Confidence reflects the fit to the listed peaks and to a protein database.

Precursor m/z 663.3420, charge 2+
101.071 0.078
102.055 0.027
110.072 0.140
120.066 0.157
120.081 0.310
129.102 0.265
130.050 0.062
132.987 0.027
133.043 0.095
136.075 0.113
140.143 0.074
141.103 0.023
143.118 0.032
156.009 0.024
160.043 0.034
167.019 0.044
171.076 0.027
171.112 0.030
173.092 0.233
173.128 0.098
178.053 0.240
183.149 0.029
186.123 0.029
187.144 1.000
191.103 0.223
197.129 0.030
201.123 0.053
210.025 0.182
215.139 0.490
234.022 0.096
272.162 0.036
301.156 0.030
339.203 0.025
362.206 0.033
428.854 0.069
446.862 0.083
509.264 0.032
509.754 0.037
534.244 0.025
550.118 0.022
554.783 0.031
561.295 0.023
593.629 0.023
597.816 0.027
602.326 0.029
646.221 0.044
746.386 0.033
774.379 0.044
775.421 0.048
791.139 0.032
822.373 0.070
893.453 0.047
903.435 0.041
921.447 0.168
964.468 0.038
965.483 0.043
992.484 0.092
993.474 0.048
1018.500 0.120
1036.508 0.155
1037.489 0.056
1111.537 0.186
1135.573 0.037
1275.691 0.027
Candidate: TLFGDKLC(cam)TVAT (99%)
Modified residues: carbamidomethylation on C8
Chemical formula: C58H96N14O19S
Calculated mass: 1324.6697 Da
Error: -0.2 ppm
Matched intensity: 57%
Bonds covered: 7 of 11
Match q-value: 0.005
Species: Homo sapiens
Neutral mass: 1324.669 Da
Residues whose order the peaks leave open: T1-L2, G4-D5, K6-L7, C8-T9
Fragment matches: y1-H2O (102.055); y1 (120.066); immonium F (120.081); immonium C(cam) (133.043); int(VA-CO) (143.118); int(VA) (171.112); y2-H2O (173.092); int(TV-CO) (173.128); a2 (187.144); y2 (191.103); b2-H2O (197.129); int(TV) (201.123); b2 (215.139); y3-H2O (272.162); b3 (362.206); b9-H2O^2+ (509.754); b5 (534.244); b7 (775.421); y9 (964.468); b9-H2O (1018.500); b9 (1036.508); y10 (1111.537); b10 (1135.573)

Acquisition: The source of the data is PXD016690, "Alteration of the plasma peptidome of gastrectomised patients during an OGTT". The biological material was derived from Homo sapiens. Prep note: protease digestion skipped. Spectra from Q Exactive.